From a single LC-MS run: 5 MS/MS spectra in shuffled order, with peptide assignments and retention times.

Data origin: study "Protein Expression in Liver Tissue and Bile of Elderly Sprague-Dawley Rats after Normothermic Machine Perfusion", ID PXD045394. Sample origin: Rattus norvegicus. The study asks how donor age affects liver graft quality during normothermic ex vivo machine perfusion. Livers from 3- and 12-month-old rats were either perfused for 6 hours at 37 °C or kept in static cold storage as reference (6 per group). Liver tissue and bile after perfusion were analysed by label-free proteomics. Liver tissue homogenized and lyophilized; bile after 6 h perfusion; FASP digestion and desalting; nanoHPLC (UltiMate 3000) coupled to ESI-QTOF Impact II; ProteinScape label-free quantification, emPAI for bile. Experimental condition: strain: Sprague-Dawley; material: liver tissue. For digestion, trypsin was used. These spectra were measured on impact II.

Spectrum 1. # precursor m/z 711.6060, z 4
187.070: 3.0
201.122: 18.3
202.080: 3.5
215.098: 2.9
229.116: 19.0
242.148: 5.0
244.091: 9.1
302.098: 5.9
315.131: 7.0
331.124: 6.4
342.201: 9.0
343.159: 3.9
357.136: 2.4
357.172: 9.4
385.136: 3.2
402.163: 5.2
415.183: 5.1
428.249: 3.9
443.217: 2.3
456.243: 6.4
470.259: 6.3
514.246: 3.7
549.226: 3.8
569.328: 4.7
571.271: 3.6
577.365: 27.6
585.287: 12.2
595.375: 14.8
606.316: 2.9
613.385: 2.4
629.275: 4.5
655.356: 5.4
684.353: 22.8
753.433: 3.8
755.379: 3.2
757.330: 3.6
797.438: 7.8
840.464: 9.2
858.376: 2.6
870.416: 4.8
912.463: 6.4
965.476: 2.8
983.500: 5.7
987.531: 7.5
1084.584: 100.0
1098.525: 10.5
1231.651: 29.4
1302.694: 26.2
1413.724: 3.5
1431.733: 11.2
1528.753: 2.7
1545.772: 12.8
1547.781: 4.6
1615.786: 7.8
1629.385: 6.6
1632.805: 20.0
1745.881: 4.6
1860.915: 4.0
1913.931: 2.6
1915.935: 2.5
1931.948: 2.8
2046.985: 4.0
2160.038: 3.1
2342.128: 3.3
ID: DILQDVLDADLSNEAFPFSTHQLVR - secure, 99%
Identified fragments: 1084.584 [y9], 1231.651 [y10], 1302.694 [y11], 684.353 [b6], 1632.805 [y14], 229.116 [b2], 201.122 [a2], 1545.772 [y13], 585.287 [b5], 1431.733 [y12], 1098.525 [b10], 357.172 [internal LQD], 840.464 [y7], 244.091 [internal QD], 342.201 [b3], 797.438 [b7], 1615.786 [y14-NH3], 987.531 [y8], 315.131 [internal NEA], 331.124 [internal SNE], 912.463 [b8], 456.243 [internal LQDV], 470.259 [b4], 302.098 [internal DAD], 983.500 [b9], 402.163 [internal SNEA], 415.183 [internal LDAD], 242.148 [internal LQ], 1745.881 [y15], 2046.985 [y18], 1860.915 [y16], 343.159 [internal QDV], 753.433 [y6], 202.080 [internal SN], 1413.724 [y12-H2O], 187.070 [internal DA], 1931.948 [y17], 1528.753 [y13-NH3], 1913.931 [y17-H2O]
RT: 100.2 min

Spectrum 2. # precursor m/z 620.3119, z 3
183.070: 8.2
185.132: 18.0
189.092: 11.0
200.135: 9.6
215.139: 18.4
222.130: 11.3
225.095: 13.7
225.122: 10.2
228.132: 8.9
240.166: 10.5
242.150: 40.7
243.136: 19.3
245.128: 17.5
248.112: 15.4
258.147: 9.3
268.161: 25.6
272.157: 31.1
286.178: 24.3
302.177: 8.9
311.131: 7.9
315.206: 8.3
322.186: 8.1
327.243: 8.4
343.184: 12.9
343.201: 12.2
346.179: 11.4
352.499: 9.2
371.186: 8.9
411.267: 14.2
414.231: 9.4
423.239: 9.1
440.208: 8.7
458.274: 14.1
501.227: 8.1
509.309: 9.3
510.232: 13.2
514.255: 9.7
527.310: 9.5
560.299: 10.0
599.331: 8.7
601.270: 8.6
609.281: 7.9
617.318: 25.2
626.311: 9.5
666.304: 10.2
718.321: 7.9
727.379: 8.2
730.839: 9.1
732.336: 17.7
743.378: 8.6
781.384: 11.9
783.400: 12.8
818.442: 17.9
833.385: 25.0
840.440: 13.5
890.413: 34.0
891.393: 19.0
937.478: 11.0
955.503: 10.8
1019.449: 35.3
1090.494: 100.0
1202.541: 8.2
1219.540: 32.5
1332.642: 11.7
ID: LATLGALEAEGTDGHTFR - secure, 99%
Identified fragments: 1090.494 [y10], 242.150 [internal LGA], 1019.449 [y9], 890.413 [y8], 1219.540 [y11], 268.161 [b3-H2O], 617.318 [y5], 833.385 [y7], 286.178 [b3], 243.136 [internal LE], 215.139 [internal TL], 185.132 [b2], 732.336 [y6], 510.232 [y9++], 343.201 [internal ATLG], 1332.642 [y12], 225.122 [internal LE-H2O], 560.299 [y4], 527.310 [b6], 509.309 [b6-H2O], 423.239 [y3], 730.839 [y14++], 601.270 [y11-H2O++], 501.227 [y9-H2O++], 322.186 [y2]
RT: 57.7 min

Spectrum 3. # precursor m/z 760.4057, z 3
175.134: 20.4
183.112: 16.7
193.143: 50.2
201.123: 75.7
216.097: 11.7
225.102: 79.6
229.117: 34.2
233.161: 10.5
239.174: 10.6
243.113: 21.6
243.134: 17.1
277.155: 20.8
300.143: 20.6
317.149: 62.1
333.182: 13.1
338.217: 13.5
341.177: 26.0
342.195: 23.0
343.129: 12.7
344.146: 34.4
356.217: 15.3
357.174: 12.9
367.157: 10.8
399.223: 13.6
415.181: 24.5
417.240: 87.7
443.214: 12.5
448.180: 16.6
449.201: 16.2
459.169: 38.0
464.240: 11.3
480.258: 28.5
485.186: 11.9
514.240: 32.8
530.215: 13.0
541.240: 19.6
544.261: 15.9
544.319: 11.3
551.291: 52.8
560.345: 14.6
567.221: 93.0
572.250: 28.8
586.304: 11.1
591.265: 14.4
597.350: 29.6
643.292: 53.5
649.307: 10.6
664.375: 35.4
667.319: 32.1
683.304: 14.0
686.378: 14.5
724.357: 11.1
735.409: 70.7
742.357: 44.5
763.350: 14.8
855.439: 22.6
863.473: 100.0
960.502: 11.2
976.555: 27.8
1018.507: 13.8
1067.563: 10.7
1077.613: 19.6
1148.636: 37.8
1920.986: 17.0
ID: DLDDLAVLYLATIQAIAFGTR - probable, 90%
Identified fragments: 863.473 [y8], 201.123 [a2], 735.409 [y7], 643.292 [b6], 551.291 [y5], 742.357 [b7], 459.169 [b4], 1148.636 [y11], 664.375 [y6], 344.146 [b3], 229.117 [b2], 572.250 [b5], 480.258 [y4], 976.555 [y9], 415.181 [internal DDLA], 855.439 [b8], 277.155 [internal LY], 1077.613 [y10], 544.261 [a5], 1018.507 [b9], 399.223 [internal DLAV], 333.182 [y3], 724.357 [b7-H2O]
RT: 107.6 min

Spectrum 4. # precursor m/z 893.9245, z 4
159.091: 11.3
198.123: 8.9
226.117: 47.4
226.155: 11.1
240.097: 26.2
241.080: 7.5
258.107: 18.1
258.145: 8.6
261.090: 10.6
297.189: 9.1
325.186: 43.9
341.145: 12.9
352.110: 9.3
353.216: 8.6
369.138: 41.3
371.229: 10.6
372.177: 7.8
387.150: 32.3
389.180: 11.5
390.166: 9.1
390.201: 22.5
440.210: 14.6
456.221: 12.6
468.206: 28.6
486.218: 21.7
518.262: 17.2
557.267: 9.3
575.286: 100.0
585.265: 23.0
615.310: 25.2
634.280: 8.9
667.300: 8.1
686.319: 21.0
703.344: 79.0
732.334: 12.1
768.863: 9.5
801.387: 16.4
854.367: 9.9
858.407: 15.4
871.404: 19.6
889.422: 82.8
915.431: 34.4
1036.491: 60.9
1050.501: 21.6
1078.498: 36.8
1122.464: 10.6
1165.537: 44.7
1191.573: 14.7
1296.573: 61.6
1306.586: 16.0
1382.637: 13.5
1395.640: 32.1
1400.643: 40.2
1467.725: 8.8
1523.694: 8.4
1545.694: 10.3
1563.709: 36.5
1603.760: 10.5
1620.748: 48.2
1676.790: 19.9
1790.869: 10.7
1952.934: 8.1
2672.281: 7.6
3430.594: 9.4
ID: EQEVPKPEYWGGYILYPQVMEFWQGQTNR - secure, 99%
Identified fragments: 575.286 [y5], 889.422 [y7], 703.344 [y6], 1296.573 [y10], 1036.491 [y8], 1620.748 [y13], 226.117 [internal PQ], 1165.537 [y9], 325.186 [internal PQV], 369.138 [b3-H2O], 1400.643 [b12], 1563.709 [b13], 387.150 [b3], 1395.640 [y11], 468.206 [b4-H2O], 240.097 [b2-H2O], 615.310 [internal PKPEY], 585.265 [internal PQVME], 486.218 [b4], 686.319 [y6-NH3], 1676.790 [b14], 258.107 [b2], 518.262 [y4], 801.387 [internal PKPEYW], 1382.637 [b12-H2O], 732.334 [internal PQVMEF], 389.180 [internal YPQ], 159.091 [immonium W], 226.155 [internal PK], 261.090 [internal ME], 1545.694 [b13-H2O], 390.166 [internal PEY], 198.123 [internal PQ-CO], 1523.694 [y12], 1952.934 [b16], 241.080 [b2-NH3]
RT: 98.0 min

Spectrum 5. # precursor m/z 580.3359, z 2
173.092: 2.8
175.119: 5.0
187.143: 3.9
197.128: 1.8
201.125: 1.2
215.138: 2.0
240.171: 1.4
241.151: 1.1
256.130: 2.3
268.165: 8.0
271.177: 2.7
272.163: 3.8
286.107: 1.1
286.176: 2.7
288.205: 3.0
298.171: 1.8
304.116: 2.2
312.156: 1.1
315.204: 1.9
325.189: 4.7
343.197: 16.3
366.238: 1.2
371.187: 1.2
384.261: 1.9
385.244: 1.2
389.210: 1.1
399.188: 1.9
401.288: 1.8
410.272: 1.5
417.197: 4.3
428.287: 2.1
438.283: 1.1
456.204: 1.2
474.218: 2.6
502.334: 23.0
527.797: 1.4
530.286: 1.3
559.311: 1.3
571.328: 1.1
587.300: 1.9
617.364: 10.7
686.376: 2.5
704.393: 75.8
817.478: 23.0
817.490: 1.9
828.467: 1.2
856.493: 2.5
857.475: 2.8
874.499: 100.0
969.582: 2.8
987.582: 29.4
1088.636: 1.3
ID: ATLGISDTLIR - secure, 99%
Identified fragments: 874.499 [y8], 704.393 [y6], 987.582 [y9], 502.334 [y4], 817.478 [y7], 343.197 [b4], 617.364 [y5], 268.165 [b3-H2O], 175.119 [y1], 325.189 [b4-H2O], 417.197 [internal ISDT], 187.143 [internal TL-CO], 272.163 [internal TLG], 288.205 [y2], 857.475 [y8-NH3], 173.092 [b2], 286.176 [b3], 271.177 [y2-NH3], 856.493 [y8-H2O], 304.116 [internal SDT], 215.138 [internal TL], 384.261 [y3-NH3], 315.204 [a4], 197.128 [internal TL-H2O], 401.288 [y3], 1088.636 [y10], 385.244 [internal TLGI], 201.125 [internal IS], 571.328 [parent-H2O++]
RT: 60.0 min